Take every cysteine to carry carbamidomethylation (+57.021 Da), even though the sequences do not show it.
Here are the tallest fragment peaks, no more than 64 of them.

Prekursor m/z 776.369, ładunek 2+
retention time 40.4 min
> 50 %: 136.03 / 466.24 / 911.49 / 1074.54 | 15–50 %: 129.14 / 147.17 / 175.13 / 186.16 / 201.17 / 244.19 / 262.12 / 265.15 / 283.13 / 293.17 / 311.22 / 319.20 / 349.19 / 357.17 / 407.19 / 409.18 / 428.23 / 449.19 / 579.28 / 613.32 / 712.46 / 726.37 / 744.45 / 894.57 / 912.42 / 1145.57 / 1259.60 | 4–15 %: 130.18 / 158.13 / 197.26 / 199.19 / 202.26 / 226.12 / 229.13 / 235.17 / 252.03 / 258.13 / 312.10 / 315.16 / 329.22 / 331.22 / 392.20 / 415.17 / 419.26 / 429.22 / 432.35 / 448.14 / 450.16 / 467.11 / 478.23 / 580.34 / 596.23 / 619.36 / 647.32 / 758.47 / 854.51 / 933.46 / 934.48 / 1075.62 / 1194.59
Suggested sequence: YENAYGQFIGPHR
How sure: confident, 99%
Next best: nothing close
PTMs: none
Matched intensity: 51%
Cleavages seen: 10 of 12
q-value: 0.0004
Protein match: Thioredoxin reductase 1, cytoplasmic (TXNRD1, Q16881)
Location: 277-289
Peptide ends: one end was not made by the enzyme
Order not fixed by the main ion series: Y1-E2, P11-H12
Peak annotations: 158.13 is y1-NH3; 175.13 is y1; 265.15 is a2; 293.17 is b2; 392.20 is y3-NH3; 407.19 is b3; 409.18 is y3; 428.23 is y7++; 448.14 is y4-H2O; 449.19 is y4-NH3; 466.24 is y4; 467.11 is y4 M+1; 478.23 is b4; 579.28 is y5; 580.34 is y5 M+1; 613.32 is a5; 726.37 is y6; 854.51 is y7; 911.49 is y8; 912.42 is y8 M+1; 1074.54 is y9; 1075.62 is y9 M+1; 1145.57 is y10; 1259.60 is y11

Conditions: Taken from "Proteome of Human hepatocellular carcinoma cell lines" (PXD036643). The sample analysed here came from Homo sapiens. Recorded for this sample: run type: fraction series; strain: HCCLM3; material: cultured cells; health: hepatocellular carcinoma; medium: DMEM with 10% fetal bovine serum; extract: whole-cell lysate tryptic peptides, high-pH reversed-phase fractionated; fraction: 4. Protease: trypsin. Instrument used: Q Exactive HF. Fragmentation used: HCD. Fragment masses are of low resolution, good to about 0.5 m/z.